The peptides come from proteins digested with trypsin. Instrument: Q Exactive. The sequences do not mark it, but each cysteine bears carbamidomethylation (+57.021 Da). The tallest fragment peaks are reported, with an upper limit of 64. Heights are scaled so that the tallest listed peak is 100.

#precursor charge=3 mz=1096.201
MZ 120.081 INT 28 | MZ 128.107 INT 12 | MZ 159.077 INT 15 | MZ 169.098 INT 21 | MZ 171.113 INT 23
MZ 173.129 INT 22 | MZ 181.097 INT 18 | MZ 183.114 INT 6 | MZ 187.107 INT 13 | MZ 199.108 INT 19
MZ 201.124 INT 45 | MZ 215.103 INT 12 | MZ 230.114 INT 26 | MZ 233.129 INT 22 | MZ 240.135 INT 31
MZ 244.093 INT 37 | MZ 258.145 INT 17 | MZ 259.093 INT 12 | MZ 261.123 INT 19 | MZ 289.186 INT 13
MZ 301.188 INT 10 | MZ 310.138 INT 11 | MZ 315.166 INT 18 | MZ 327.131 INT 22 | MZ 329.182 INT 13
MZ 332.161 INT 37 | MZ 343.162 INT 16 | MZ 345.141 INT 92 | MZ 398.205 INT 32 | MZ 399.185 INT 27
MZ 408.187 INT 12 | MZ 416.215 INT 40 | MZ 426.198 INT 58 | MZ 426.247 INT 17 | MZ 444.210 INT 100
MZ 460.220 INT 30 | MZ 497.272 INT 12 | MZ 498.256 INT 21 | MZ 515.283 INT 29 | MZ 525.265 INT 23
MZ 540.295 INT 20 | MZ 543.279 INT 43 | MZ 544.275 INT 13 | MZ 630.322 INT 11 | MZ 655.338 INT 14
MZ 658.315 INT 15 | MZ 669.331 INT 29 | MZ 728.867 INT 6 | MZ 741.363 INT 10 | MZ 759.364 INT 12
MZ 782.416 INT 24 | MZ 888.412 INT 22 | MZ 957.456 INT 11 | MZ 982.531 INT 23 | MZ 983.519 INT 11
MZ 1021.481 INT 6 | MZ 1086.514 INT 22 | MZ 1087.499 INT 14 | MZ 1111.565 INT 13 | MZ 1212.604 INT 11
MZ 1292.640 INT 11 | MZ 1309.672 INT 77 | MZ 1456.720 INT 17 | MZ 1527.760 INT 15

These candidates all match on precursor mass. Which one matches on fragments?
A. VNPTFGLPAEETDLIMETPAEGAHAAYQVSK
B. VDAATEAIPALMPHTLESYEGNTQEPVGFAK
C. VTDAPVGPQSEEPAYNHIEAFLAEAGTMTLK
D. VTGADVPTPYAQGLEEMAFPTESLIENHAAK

Answer: D, VTGADVPTPYAQGLEEMAFPTESLIENHAAK. Matching the b and y ions to the spectrum gives 0 for A, 3 for B, 1 for C and 19 for D.

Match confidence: high
Annotated peaks: 120.081: imm F, 159.077: internal TG, 171.113: internal GL, 173.129: a2, 181.097: internal PT-H2O, 183.114: b2-H2O, 187.107: internal DV-CO, 199.108: internal PT, 201.124: b2, 215.103: internal DV, 230.114: internal TGA, 233.129: internal PY-CO, 240.135: b3-H2O, 244.093: internal EN, 258.145: b3, 259.093: internal EE, 261.123: internal PY, 289.186: y3, 301.188: a4, 329.182: b4, 332.161: internal PYA, 343.162: internal GADV, 345.141: internal TGAD, 416.215: a5, 426.198: b5-H2O, 426.247: y4, 444.210: b5, 460.220: internal PYAQ, 515.283: a6, 525.265: b6-H2O, 540.295: y5, 543.279: b6, 630.322: internal PYAQGL, 655.338: y12^2, 658.315: internal PTPYAQ, 669.331: y6, 728.867: y13^2, 741.363: b8, 782.416: y7, 982.531: y9, 1111.565: y10, 1212.604: y11, 1292.640: y12-NH3, 1309.672: y12, 1456.720: y13, 1527.760: y14